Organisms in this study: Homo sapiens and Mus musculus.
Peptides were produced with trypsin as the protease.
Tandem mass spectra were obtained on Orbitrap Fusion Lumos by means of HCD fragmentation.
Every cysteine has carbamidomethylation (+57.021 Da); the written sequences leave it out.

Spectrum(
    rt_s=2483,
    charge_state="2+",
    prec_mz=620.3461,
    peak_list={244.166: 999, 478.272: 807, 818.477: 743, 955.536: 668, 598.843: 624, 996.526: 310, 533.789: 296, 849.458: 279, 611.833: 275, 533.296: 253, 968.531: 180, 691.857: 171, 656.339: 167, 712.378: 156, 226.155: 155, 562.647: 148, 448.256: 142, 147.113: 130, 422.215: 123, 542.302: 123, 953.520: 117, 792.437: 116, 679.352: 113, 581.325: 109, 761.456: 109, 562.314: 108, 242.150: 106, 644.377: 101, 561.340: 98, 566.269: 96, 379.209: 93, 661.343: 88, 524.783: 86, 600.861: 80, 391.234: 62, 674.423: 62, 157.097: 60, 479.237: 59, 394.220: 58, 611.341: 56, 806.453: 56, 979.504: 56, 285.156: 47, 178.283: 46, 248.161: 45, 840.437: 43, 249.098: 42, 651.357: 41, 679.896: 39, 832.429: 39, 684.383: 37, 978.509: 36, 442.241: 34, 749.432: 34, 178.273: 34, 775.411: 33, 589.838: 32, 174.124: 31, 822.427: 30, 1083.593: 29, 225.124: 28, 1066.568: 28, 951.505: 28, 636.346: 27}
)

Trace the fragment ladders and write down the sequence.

Precursor m/z 620.3461 at 2+ works out to 1238.678 Da neutral mass.

y ions in order from the C-terminus, measured from water plus a proton (19.018):
y1 147.113: +128.095 = K
y2 244.166: +97.053 = P
y3 391.234: +147.068 = F
y4 448.256: +57.022 = G
y5 561.340: +113.084 = L/I
y6 674.423: +113.083 = L/I
y7 761.456: +87.033 = S
y8 818.477: +57.021 = G
y9 955.536: +137.059 = H
y10 1083.593: +128.057 = Q
What is left from the last y ion to MH+: 156.09 = possibly R, or G + V

b ladder as read from the N-terminus, with a proton (1.007) as the base:
b? 157.097: +156.090 = possibly R, or G + V
b? 285.156: +128.059 = Q
b? 422.215: +137.059 = H
b? 479.237: +57.022 = G
b? 566.269: +87.032 = S
b? 679.352: +113.083 = L/I
b? 792.437: +113.085 = L/I
b? 849.458: +57.021 = G
b? 996.526: +147.068 = F
From: last b ion; to: whole peptide (MH+ - H2O); difference: 225.15 = possibly K + P

From these steps alone: (156.090 Da)QHGSLLGFPK. Read L as L or I.

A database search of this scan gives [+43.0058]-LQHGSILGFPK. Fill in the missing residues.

The gap of 156.090 is [+43.0058]-L, calculated 156.090.
The whole peptide comes to 1238.677 Da, against 1238.678 measured.

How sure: probable
Explained peaks: 147.11 (y1); 157.10 (b1); 226.16 (y2-H2O); 244.17 (y2); 285.16 (b2); 391.23 (y3); 394.22 (a3); 422.22 (b3); 448.26 (y4); 478.27 (y9 2+); 479.24 (b4); 533.30 (y10-H2O 2+); 533.79 (y10-NH3 2+); 542.30 (y10 2+); 561.34 (y5); 566.27 (b5); 611.34 (prec-H2O 2+); 611.83 (prec-NH3 2+); 651.36 (a6); 661.34 (b6-H2O); 674.42 (y6); 679.35 (b6); 761.46 (y7); 775.41 (b7-NH3); 792.44 (b7); 818.48 (y8); 832.43 (b8-NH3); 849.46 (b8); 955.54 (y9); 968.53 (a9); 978.51 (b9-H2O); 979.50 (b9-NH3); 996.53 (b9); 1066.57 (y10-NH3); 1083.59 (y10)